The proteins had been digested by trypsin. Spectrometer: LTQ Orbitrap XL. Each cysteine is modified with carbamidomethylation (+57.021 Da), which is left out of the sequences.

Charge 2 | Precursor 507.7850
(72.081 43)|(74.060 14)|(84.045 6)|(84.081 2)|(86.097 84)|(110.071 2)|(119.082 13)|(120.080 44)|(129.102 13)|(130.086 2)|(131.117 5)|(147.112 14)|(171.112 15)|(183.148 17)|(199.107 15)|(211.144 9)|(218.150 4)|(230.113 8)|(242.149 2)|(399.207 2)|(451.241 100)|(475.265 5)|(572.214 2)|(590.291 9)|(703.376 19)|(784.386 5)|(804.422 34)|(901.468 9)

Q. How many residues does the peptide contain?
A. 9 amino acid residues.

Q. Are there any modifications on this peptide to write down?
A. No.

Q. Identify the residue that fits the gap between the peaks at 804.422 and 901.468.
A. Taking the difference yields 97.046, in agreement with proline (P), residue mass 97.053.

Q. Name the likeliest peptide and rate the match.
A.
1) LPTLDAWAK: near certain, 99%

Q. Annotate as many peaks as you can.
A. y8^2 at 451.24, L/I immonium at 86.10, y7 at 804.42, y6 at 703.38, a2 at 183.15, int(PT) at 199.11, int(PT-CO) at 171.11, y1 at 147.11, T immonium at 74.06, y1-H2O at 129.10, y8 at 901.47, y5 at 590.29, b2 at 211.14, y4 at 475.27, y2 at 218.15, y1-NH3 at 130.09, K-NH3 immonium at 84.08

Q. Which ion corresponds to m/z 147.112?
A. Peak at m/z 147.112, assigned y1: the last residue (K), charge 1+.

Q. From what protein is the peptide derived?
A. Glycosyl transferase (PP_1786, Q88LZ0), residues 142 to 150.

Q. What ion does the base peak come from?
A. The signal at m/z 451.241 corresponds to y8^2, namely the last 8 residues (PTLDAWAK), charge 2+.